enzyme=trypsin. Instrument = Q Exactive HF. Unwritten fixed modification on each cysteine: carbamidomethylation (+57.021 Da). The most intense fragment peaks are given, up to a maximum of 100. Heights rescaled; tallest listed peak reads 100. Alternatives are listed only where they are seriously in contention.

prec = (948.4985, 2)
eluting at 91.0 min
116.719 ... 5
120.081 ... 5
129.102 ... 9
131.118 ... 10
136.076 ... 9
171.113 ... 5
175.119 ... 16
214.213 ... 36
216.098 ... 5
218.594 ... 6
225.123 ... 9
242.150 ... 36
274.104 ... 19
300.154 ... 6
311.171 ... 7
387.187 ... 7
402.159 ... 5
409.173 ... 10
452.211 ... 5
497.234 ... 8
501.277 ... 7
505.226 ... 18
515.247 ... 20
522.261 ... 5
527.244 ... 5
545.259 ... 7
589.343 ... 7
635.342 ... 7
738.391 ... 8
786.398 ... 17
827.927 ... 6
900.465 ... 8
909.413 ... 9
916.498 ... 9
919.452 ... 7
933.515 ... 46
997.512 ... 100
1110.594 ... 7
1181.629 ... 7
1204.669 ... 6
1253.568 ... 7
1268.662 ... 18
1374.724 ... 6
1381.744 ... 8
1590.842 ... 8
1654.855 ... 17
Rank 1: IQSGELSAIPHQLIM[Oxidation]DK [high, 99%]
Mods: oxidation on M15
Chemical formula: C82H138N22O27S
Calculated mass: 1894.9822 Da
Error: +0.1 ppm
Cleavages seen: 10 of 16
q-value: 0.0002
Neutral mass: 1894.982 Da
Matched peaks: y1-H2O 129.102 | int. QS 216.098 | b2-NH3 225.123 | b2 242.150 | int. SGE 274.104 | int. GEL 300.154 | b3-H2O 311.171 | int. SGEL 387.187 | int. QSGE 402.159 | y3 409.173 | b5-H2O 497.234 | y4-NH3 505.226 | b5 515.247 | y4 522.261 | int. PHQLI 589.343 | y5 635.342 | b8 786.398 | y15(2+) 827.927 | y7 900.465 | precursor-CH4SO(2+) 916.498 | y8-CH4SO 933.515 | y8 997.512 | y9 1110.594 | y10 1181.629 | y11-CH4SO 1204.669 | y11 1268.662 | b13 1374.724 | y12 1381.744 | y15-CH4SO 1590.842 | y15 1654.855